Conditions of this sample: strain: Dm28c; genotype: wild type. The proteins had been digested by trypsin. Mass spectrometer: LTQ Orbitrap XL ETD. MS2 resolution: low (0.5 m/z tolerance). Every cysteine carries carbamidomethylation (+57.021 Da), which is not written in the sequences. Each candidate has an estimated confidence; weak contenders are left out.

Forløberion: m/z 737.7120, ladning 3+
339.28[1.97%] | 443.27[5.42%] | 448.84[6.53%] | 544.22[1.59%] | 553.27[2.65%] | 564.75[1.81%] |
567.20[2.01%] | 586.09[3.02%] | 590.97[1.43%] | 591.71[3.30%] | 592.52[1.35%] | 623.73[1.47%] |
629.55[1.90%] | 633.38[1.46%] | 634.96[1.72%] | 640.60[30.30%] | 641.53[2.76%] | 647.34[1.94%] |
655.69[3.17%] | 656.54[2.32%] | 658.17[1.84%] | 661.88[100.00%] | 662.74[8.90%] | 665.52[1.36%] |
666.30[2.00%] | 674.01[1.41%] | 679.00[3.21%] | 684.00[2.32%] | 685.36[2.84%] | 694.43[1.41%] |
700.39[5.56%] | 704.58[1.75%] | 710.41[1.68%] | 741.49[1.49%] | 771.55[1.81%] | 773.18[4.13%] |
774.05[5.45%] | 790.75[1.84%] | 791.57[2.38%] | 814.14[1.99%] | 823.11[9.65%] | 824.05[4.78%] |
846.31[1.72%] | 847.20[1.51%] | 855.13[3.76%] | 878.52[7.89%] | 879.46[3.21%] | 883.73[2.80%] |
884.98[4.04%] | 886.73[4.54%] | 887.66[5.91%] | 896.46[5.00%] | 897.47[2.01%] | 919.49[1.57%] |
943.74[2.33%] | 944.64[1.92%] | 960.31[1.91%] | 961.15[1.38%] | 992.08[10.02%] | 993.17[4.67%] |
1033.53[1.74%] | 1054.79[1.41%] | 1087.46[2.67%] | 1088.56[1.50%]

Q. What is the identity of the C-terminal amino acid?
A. The residue is lysine (K).

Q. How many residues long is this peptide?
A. The peptide has 20 residues.

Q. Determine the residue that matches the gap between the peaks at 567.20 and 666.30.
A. Spacing 99.10 -> valine (V), residue mass 99.07.

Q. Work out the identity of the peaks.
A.
443.27 → y5
685.36 → y7 +IE
896.46 → y9 +PN
448.84 → y9^2
823.11 → y15^2
943.74 → y17^2 +LQ
992.08 → y18^2 +P
661.88 → y18^3
567.20 → b5
666.30 → b6 +V
884.98 → b15^2
897.47 → y9+i

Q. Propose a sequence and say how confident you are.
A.
1. IDPLQVDHLM(ox)HPNIEPGAAK: secure

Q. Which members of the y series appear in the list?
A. y5, y7, y9, y15, y17 and y18.

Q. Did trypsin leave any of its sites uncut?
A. None were missed.

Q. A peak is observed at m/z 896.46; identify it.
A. The peak at m/z 896.46 is y9: the last 9 residues (PNIEPGAAK), charge 1+.

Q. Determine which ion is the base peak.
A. m/z 661.88 is identified as y18^3, representing the last 18 residues (PLQVDHLMHPNIEPGAAK), charge 3+.